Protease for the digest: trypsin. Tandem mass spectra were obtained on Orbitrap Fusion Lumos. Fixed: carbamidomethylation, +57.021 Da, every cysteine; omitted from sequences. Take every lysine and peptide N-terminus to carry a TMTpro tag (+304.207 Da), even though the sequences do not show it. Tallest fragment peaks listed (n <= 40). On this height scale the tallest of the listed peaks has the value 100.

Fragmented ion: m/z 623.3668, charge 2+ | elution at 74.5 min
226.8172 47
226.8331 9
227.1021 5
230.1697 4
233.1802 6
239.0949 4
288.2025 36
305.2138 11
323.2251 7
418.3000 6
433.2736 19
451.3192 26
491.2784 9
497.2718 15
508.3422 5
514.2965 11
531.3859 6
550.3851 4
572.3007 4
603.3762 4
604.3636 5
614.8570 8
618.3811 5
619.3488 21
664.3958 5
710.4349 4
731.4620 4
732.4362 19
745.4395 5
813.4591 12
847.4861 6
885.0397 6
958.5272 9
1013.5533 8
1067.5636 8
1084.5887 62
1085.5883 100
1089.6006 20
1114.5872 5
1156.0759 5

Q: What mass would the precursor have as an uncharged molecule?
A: The neutral mass is 1244.719 Da, from (m/z − 1.00728) × 2.

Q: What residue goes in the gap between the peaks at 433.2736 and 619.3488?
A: The interval measures 186.0752 and matches tryptophan (W), residue mass 186.0793.

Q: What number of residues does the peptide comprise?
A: It has 7 residues.

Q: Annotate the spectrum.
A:
288.2025,y2+
514.2965,y4+
813.4591,y6+
433.2736,b1+
619.3488,b2+
732.4362,b3+
958.5272,b5+
497.2718,y4-NH3+
614.8570,parent-NH3++
305.2138,tag ion

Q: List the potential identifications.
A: QWLPELR (good)

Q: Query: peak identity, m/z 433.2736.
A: m/z: 433.2736 | Ion: b1+ | Description: the first residue (Q), charge 1+

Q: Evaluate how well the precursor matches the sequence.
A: Referenced to the computed m/z of 623.3674, the error is -0.9 ppm.